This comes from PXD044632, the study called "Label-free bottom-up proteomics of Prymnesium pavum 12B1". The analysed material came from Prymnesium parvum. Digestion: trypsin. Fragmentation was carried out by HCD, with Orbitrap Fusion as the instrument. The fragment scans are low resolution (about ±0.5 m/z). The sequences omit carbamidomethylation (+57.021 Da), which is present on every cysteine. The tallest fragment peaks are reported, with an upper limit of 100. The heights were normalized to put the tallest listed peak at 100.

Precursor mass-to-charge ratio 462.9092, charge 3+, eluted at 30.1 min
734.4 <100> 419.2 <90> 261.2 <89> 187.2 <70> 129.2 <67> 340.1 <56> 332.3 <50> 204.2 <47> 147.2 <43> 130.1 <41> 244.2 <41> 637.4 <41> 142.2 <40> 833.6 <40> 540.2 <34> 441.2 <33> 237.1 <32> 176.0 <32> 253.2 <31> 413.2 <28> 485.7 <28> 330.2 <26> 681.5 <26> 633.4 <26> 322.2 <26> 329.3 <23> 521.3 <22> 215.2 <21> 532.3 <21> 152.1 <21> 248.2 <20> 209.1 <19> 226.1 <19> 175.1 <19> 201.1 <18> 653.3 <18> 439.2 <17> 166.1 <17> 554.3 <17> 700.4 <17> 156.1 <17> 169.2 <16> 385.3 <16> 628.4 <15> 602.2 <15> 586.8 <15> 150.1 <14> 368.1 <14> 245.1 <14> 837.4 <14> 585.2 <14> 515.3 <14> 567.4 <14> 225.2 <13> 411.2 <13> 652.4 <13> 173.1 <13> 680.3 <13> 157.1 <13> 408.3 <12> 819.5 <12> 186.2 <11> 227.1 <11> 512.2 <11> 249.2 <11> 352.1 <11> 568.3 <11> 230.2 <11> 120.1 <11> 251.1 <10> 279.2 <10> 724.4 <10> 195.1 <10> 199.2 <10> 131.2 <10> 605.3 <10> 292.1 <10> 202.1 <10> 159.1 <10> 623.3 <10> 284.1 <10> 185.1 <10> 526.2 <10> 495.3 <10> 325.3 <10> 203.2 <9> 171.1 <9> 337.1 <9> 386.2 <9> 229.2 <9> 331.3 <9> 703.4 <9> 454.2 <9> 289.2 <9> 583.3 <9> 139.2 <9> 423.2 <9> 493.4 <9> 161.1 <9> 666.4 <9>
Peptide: LTSDHVTTISAGGK - 0.99
Error: -6.7 ppm | Bonds covered: 11 of 13 | Source protein: fumarate hydratase (AB1Y20_002565, A0AB34J9P3) | Protein positions: 46-59 | Taxon: Prymnesium parvum | Measured neutral mass: 1385.706 Da | Order taken from the database: S3-H5
Annotation:
734.4	y8
419.2	y5
261.2	y3
187.2	a2
129.2	y1-H2O
332.3	y4
204.2	y2
147.2	y1
637.4	y13++
833.6	y9
633.4	y7
215.2	b2
532.3	y6
653.3	b6
554.3	b5
186.2	y2-H2O